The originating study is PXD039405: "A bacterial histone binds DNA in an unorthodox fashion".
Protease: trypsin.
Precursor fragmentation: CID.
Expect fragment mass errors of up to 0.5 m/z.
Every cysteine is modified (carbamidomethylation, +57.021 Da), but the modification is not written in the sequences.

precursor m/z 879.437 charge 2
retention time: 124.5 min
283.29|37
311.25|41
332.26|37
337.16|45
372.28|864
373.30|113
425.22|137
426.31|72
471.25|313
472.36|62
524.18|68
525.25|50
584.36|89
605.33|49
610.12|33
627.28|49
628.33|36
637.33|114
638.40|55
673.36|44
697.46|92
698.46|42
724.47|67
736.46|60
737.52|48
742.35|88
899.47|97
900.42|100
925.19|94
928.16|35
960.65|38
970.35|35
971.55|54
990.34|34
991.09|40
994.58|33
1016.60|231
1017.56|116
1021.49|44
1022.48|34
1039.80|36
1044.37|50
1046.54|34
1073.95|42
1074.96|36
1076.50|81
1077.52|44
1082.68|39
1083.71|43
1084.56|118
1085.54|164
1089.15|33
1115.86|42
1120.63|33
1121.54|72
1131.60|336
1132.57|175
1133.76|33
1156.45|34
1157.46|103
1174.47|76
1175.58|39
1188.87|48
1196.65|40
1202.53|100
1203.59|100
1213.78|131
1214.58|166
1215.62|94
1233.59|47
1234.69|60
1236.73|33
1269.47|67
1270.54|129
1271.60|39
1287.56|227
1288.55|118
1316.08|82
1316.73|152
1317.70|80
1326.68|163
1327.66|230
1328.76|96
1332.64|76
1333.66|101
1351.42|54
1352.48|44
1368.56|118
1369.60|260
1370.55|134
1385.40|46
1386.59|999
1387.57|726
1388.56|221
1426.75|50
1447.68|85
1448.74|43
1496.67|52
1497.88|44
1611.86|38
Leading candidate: YFMNADGDFLLVPQK (99%)
Modified residues: none
Elemental formula: C82H120N18O23S
Calculated mass: 1756.8494 Da
Bonds covered: 10 of 14
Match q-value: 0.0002
Protein: Homogentisate 1,2-dioxygenase (B9G79_03425, A0A1Z3N5K5)
Location: 152-166
Species: Bdellovibrio bacteriovorus
Order not shown by the fragments: Y1-F2, G7-F9, P13-Q14
Ions assigned:
| m/z | ion |
|---|---|
| 372.28 | y3 +PQK |
| 471.25 | y4 +V |
| 584.36 | y5 +L |
| 697.46 | y6 +L |
| 1016.60 | y9 +GDF |
| 1131.60 | y10 +D |
| 1202.53 | y11 +A |
| 1316.73 | y12 +N |
| 1447.68 | y13 +M |
| 311.25 | b2 +YF |
| 627.28 | b5 +MNA |
| 742.35 | b6 +D |
| 1174.47 | b10 |
| 1287.56 | b11 +L |
| 1386.59 | b12 +V |
| 1611.86 | b14 +PQ |
| 1044.37 | b9-NH3 |
| 1156.45 | b10-H2O |
| 1157.46 | b10-NH3 |
| 1269.47 | b11-H2O |
| 1270.54 | b11-NH3 |
| 1368.56 | b12-H2O |
| 1369.60 | b12-NH3 |
| 283.29 | a2 |
| 373.30 | y3 M+1 |
| 472.36 | y4 M+1 |
| 698.46 | y6 M+1 |
| 1017.56 | y9 M+1 |
| 1132.57 | y10 M+1 |
| 1175.58 | b10 M+1 |
| 1271.60 | b11-NH3 M+1 |
| 1288.55 | b11 M+1 |
| 1317.70 | y12 M+1 |
| 1370.55 | b12-NH3 M+1 |
| 1387.57 | b12 M+1 |
| 1448.74 | y13 M+1 |